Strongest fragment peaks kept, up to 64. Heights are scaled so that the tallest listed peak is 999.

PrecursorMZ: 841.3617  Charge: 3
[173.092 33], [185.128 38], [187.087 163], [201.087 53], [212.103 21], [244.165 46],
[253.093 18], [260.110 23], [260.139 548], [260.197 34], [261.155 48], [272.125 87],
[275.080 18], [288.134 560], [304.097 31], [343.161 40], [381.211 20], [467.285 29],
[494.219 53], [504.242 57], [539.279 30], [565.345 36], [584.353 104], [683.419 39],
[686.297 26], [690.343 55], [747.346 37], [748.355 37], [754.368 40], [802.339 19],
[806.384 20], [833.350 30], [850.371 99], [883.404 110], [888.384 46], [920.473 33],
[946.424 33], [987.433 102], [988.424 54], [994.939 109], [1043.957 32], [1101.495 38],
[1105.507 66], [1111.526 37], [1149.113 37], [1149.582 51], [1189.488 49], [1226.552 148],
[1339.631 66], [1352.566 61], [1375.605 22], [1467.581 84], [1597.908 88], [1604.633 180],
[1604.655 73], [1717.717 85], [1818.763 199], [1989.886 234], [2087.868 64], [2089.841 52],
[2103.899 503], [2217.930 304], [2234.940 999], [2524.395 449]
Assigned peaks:
261.155  y2
504.242  y4
690.343  y6
850.371  y7
987.433  y8
494.219  y8²⁺
1189.488  y10
1352.566  y11
1467.581  y12
1604.633  y13
1717.717  y14
1818.763  y15
994.939  y17²⁺
2103.899  y18
2234.940  y19
288.134  b2
187.087  y3-NH3²⁺
833.350  y7-NH3
2217.930  y19-NH3
686.297  b6-H2O
260.139  a2
253.093  HD internal
304.097  MDG internal
343.161  VNE internal
Top candidate: TWMDGLTLHDYSDHC(+57.02)SVNENK (firm, 99%)
Modifications: carbamidomethylation on C15; Calculated mass: 2521.0638 Da; Mass error: -0.2 ppm; Matched intensity: 64%; Bond coverage: 14 of 20; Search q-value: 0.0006; Precursor neutral mass: 2521.063 Da; Residues whose order the peaks leave open: T1-W2, G5-L6, S12-D13, S16-V17, N18-E19, N20-K21

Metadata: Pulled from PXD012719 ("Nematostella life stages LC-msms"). The sample was prepared from Nematostella vectensis. The digesting enzyme was trypsin. MS used: Q Exactive. Multiply charged fragments may be listed at their singly charged m/z, since the data were charge-deconvoluted.